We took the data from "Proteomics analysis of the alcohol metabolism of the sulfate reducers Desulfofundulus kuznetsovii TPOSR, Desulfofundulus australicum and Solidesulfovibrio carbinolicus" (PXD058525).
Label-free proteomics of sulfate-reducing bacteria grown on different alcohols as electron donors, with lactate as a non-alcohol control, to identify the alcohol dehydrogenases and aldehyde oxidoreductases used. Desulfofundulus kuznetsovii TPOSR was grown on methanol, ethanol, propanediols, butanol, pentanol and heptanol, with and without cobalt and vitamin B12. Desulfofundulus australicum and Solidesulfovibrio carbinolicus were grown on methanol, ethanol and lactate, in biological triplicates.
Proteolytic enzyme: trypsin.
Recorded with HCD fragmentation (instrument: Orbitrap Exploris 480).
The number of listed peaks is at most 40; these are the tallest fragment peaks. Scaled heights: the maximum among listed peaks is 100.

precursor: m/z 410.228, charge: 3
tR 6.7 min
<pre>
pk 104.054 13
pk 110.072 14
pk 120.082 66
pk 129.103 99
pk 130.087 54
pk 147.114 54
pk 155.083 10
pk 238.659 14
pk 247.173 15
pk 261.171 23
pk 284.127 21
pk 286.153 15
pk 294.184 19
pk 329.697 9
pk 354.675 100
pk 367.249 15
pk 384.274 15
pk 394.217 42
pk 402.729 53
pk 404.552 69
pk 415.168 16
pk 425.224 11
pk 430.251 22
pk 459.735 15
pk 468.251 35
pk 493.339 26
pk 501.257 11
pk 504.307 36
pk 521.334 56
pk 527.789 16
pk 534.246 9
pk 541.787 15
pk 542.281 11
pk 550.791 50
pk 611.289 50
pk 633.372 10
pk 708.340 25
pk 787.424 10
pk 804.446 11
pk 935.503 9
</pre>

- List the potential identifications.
  1. KVRHPGEMFK | firm, 99%

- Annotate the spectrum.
  104.054 imm M
110.072 imm H
120.082 imm F
129.103 y1-H2O
130.087 y1-NH3
147.114 y1
155.083 int PG
261.171 b4++
284.127 int PGE
294.184 y2
329.697 b6-NH3++
354.675 y6++
367.249 b3-NH3
384.274 b3
394.217 b7-NH3++
402.729 b7++
404.552 prec-NH3+++
415.168 int PGEM
425.224 y3
459.735 b8-NH3++
468.251 b8++
493.339 a4
501.257 y8++
504.307 b4-NH3
521.334 b4
541.787 b9++
542.281 y9-NH3++
550.791 y9++
611.289 y5
708.340 y6
787.424 b7-NH3
804.446 b7
935.503 b8